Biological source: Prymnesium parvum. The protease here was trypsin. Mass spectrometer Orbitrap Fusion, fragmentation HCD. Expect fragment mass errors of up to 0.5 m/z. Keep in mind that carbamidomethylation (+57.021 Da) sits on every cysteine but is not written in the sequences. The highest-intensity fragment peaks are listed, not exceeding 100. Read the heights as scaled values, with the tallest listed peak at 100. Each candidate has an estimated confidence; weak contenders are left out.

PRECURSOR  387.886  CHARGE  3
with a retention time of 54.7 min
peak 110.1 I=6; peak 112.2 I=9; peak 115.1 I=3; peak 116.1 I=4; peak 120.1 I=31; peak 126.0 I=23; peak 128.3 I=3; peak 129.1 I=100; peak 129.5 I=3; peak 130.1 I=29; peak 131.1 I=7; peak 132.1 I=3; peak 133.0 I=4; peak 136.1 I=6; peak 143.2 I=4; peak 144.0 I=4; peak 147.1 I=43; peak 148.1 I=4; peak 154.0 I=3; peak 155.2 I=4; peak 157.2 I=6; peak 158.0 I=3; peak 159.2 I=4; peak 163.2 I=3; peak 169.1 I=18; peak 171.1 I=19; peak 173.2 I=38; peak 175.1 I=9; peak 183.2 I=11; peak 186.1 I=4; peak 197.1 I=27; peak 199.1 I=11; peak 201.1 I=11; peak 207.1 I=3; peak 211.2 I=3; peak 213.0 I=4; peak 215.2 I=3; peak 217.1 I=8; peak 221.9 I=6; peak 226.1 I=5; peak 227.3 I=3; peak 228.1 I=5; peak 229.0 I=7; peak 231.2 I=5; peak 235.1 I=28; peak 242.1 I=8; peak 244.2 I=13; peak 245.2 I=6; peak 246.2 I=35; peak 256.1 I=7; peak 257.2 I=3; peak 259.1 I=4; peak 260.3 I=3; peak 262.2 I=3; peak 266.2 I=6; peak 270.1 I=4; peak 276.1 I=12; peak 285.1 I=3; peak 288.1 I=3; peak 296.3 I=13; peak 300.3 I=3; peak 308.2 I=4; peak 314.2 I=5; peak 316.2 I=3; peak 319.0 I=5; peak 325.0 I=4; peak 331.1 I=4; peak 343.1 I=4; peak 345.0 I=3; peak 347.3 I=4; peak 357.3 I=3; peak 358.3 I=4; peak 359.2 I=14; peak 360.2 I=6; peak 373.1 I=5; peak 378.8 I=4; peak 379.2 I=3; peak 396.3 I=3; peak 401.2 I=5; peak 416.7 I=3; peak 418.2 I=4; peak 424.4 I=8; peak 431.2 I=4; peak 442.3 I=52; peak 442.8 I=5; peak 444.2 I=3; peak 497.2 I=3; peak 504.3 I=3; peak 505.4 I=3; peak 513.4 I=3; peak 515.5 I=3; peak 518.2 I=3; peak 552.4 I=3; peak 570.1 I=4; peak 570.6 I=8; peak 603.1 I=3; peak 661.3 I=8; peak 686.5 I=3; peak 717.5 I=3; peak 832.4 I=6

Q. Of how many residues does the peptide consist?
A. Its length is 10 residues.

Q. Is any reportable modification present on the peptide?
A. Negative.

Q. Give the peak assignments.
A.
ion	m/z
immonium F	120.1
y1-H2O	129.1
y1	147.1
y3 2+	173.2
b2-H2O	199.1
b2	217.1
y2	246.2
y6 2+	359.2
y4	442.3
y5	570.6
y6	717.5

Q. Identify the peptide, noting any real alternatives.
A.
  ESIDFKPVVK (99%)

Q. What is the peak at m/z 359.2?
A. Peak at m/z 359.2, assigned y6 2+: the last 6 residues (FKPVVK), charge 2+.

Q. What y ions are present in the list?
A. y1, y2, y3, y4, y5 and y6.